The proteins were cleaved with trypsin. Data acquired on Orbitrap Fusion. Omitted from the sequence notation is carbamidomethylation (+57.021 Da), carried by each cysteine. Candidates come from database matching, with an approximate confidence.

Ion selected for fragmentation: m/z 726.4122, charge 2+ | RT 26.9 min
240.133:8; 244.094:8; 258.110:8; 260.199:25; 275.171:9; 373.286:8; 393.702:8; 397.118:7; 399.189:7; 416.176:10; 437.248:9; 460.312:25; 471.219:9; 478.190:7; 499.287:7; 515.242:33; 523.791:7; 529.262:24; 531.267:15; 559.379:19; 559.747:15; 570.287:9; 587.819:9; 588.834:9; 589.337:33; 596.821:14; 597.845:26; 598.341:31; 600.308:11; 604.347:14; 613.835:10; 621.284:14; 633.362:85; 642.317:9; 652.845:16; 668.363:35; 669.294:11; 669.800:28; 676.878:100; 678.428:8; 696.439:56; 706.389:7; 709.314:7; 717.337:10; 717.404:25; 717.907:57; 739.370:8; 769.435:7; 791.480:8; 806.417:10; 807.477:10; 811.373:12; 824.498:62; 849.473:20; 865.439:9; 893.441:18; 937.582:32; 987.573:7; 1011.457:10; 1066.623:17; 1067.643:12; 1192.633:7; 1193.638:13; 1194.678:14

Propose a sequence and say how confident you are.
* VSAQEIQHVSILK - 99%

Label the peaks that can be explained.
y2: 260.20
y3: 373.29
y4: 460.31
y5: 559.38
y6: 696.44
y7: 824.50
y8: 937.58
y9: 1066.62
y10: 1194.68
y10++: 597.85
y11++: 633.36
y12++: 676.88
b5: 515.24
b8: 893.44
b11: 1192.63
b11++: 596.82
y6-H2O: 678.43
y7-NH3: 807.48
y10-H2O++: 588.83
y10-NH3++: 589.34
y12-NH3++: 668.36
b3-H2O: 240.13
b7-NH3: 739.37
b10-H2O++: 531.27
b11-H2O++: 587.82
parent-H2O++: 717.40
parent-NH3++: 717.91
int(QE): 258.11
int(SAQE): 416.18
int(HVSI): 437.25

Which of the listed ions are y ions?
y2, y3, y4, y5, y6, y7, y8, y9, y10, y11 and y12.

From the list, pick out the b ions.
b5, b8 and b11.

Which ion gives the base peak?
Ion y12++ is the peak at m/z 676.878: the last 12 residues (SAQEIQHVSILK), charge 2+.